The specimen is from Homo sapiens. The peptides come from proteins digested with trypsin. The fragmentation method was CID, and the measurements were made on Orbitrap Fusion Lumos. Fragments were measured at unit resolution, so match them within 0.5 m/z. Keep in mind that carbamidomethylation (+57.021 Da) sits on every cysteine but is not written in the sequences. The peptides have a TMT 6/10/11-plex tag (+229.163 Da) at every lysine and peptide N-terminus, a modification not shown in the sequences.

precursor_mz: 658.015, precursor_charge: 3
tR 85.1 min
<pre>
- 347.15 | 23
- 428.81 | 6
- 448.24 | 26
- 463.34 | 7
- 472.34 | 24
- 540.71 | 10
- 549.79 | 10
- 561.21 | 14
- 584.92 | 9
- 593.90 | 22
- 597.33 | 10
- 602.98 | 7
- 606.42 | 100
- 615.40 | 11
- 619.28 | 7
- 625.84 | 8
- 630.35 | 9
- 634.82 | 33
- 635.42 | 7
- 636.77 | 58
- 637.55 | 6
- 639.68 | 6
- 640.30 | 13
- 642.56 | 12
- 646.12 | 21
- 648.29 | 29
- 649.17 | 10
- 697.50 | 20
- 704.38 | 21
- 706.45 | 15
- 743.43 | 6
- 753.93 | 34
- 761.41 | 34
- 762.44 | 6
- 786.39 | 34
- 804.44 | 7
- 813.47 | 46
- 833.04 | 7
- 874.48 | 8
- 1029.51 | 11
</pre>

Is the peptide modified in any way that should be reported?
None to report.

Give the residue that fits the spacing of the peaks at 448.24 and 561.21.
Between the peaks lies a gap of 112.97, matching leucine or isoleucine (L/I), for which the residue mass is 113.08.

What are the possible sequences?
1. QQGNEPSQILSLTGDR (prob. 99%)

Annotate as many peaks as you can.
347.15: y3 | 428.81: y8-H2O 2+ | 448.24: y4 | 540.71: b8-H2O 2+ | 549.79: b8 2+ | 561.21: y5 | 584.92: y11-H2O 2+ | 593.90: y11 2+ | 597.33: b9-H2O 2+ | 606.42: b9 2+ | 630.35: y6-H2O | 640.30: b4-NH3 | 648.29: y6 | 649.17: y6 13C | 697.50: b11-H2O 2+ | 706.45: b11 2+ or y13-H2O 2+ | 743.43: y7-H2O | 753.93: b12-H2O 2+ | 761.41: y7 | 762.44: y7 13C | 786.39: b5 | 804.44: b13-H2O 2+ | 813.47: b13 2+ | 833.04: b14-H2O 2+ | 874.48: y8

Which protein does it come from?
Nucleoporin Nup43 (NUP43, Q8NFH3), residues 202 to 217.